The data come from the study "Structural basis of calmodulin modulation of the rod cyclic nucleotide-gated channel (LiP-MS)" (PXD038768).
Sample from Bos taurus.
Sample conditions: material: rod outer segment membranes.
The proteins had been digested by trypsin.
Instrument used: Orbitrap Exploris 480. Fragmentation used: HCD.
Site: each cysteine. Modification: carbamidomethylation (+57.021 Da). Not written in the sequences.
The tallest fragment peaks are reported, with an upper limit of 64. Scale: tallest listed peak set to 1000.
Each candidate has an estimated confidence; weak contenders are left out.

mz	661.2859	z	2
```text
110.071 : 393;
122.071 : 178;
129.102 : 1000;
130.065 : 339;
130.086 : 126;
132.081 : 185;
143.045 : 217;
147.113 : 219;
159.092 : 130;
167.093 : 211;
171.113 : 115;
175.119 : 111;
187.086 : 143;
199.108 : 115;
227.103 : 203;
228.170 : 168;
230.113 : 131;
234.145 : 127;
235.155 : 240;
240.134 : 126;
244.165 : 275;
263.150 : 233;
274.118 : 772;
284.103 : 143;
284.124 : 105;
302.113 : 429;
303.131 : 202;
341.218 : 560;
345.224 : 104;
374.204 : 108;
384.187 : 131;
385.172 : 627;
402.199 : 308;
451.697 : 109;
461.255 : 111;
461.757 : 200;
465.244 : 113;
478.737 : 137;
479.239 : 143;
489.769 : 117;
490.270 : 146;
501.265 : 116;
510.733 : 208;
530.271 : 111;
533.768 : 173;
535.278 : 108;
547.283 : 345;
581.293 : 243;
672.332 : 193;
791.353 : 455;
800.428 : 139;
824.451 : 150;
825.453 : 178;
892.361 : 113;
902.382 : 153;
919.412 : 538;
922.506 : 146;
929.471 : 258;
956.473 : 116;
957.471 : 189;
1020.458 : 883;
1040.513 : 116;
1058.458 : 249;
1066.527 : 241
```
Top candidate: DWTQEDERDK (prob. 0.99)
Modifications: none | Molecular formula: C54H80N16O23 | Theoretical neutral mass: 1320.5582 Da | Mass error: -0.7 ppm | Backbone bonds with an ion: 5 of 9 | Protein's organism: Bos taurus | Stretches of unproven order: D1-W2, E5-D6, E7-D9
Identified fragments:
mz,ion
129.10,y1-H2O
130.09,y1-NH3
147.11,y1
159.09,immonium W
274.12,a2
284.10,b2-H2O
302.11,b2
451.70,y7-NH3^2
510.73,y8^2
547.28,y4
791.35,y6
902.38,y7-NH3
919.41,y7
1020.46,y8